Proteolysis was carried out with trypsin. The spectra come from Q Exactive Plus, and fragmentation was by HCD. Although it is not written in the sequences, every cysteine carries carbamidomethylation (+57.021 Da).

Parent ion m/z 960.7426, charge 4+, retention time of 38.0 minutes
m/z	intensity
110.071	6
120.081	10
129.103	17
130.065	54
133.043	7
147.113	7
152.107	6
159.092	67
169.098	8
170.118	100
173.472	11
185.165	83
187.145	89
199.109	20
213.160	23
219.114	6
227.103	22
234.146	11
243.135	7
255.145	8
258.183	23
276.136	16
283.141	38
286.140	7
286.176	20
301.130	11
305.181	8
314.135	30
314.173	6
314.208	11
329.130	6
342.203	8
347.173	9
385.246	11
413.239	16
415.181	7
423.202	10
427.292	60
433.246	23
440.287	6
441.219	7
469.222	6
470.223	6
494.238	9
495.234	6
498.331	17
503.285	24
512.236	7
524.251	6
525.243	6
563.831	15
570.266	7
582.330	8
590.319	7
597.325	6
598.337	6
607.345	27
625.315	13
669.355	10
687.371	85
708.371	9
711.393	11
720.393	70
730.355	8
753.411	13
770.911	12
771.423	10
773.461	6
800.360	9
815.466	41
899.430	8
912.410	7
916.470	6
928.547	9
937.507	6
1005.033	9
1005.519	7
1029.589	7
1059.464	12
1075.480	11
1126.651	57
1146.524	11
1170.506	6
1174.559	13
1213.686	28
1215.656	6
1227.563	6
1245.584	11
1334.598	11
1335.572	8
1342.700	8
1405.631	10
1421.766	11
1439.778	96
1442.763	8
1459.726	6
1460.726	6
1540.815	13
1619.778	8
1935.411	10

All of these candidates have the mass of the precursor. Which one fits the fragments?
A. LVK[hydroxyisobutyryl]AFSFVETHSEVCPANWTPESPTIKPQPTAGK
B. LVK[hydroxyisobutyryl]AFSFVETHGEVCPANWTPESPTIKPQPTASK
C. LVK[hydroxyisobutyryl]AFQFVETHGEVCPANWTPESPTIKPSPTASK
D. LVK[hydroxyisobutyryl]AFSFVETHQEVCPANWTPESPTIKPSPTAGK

Option C.

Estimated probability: 0.90
Peak annotations:
ion	m/z
y1	147.113
y2	234.146
y3	305.181
y5	503.285
y6	590.319
y7	687.371
y8	815.466
y9	928.547
y10	1029.589
y11	1126.651
y11 2+	563.831
y12	1213.686
y12 2+	607.345
y14	1439.778
y14 2+	720.393
y15	1540.815
y15 2+	770.911
y19 2+	1005.033
y27 2+	1460.726
b2	213.160
b3	427.292
b4	498.331
b6	773.461
b15 2+	916.470
y1-H2O	129.103
y5-H2O 2+	243.135
y7-H2O	669.355
y12-H2O 2+	598.337
y14-H2O	1421.766
y14-H2O 2+	711.393
a2	185.165
internal-PA	169.098
internal-TP	199.109
internal-AF	219.114
internal-PE	227.103
internal-K[hydroxyisobutyryl]A-CO	258.183
internal-FQ	276.136
internal-PAN	283.141
internal-GEV	286.140
internal-K[hydroxyisobutyryl]A	286.176
internal-NW	301.130
internal-PES	314.135
internal-VK[hydroxyisobutyryl]	314.208
internal-CPA	329.130
internal-AFQ	347.173
internal-VK[hydroxyisobutyryl]A	385.246
internal-TPES	415.181
internal-FQF	423.202
internal-K[hydroxyisobutyryl]AF	433.246
internal-PTIK	440.287
internal-PANW	469.222
internal-AFQF	494.238
internal-PESPT	512.236
internal-PANWT	570.266
H immonium	110.071
F immonium	120.081
C(cam) immonium	133.043
W immonium	159.092